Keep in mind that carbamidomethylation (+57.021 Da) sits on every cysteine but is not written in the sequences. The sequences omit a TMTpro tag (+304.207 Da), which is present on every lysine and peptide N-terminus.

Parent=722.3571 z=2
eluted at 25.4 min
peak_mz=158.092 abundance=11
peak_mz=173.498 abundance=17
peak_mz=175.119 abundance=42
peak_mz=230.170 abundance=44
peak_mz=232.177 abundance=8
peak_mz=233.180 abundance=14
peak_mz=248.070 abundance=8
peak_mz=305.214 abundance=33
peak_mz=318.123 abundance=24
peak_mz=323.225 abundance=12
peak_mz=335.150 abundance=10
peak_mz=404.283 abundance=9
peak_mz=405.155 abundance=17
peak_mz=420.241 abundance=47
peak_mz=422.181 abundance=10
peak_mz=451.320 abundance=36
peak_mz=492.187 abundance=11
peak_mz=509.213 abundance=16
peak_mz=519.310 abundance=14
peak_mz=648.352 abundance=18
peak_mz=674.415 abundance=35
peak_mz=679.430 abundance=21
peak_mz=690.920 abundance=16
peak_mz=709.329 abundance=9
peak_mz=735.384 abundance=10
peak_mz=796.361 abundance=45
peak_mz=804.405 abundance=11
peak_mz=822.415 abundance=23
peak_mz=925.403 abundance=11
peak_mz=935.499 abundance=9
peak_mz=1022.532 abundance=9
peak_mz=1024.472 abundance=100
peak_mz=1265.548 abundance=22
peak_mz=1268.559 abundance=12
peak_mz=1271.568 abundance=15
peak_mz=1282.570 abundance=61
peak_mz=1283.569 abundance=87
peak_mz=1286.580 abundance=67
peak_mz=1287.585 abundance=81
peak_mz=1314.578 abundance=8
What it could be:
1. DVESSLSSCR (prob. 0.99)
Formula: C51[13C]7H99N15[15N]2O23S; Precursor error: +0.0 ppm; Source protein: P-type phospholipid transporter (Abca1, A0A8I5ZLK5); Location: 1134-1143; Taxon: Rattus norvegicus; Neutral mass: 1442.700 Da; Residues whose order the peaks leave open: none
Fragment annotation: 158.092 (y1-NH3), 175.119 (y1), 248.070 (internal SC), 305.214 (cleaved tag), 318.123 (y2-NH3), 335.150 (y2), 405.155 (y3-NH3), 420.241 (b1), 422.181 (y3), 492.187 (y4-NH3), 509.213 (y4), 519.310 (b2), 648.352 (b3), 709.329 (y6), 735.384 (b4), 796.361 (y7), 804.405 (b5-H2O), 822.415 (b5), 925.403 (y8), 935.499 (b6), 1022.532 (b7), 1024.472 (y9)

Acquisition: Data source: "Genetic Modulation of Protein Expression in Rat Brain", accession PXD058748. Source organism: Rattus norvegicus. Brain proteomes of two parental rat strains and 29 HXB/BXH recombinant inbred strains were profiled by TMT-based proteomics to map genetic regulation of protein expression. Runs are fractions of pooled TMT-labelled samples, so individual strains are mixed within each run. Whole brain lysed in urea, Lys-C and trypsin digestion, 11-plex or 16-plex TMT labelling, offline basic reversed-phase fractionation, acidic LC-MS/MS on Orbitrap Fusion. Recorded for this sample: material: whole brain. Protease used: trypsin. Recorded with HCD fragmentation (instrument: Orbitrap Fusion).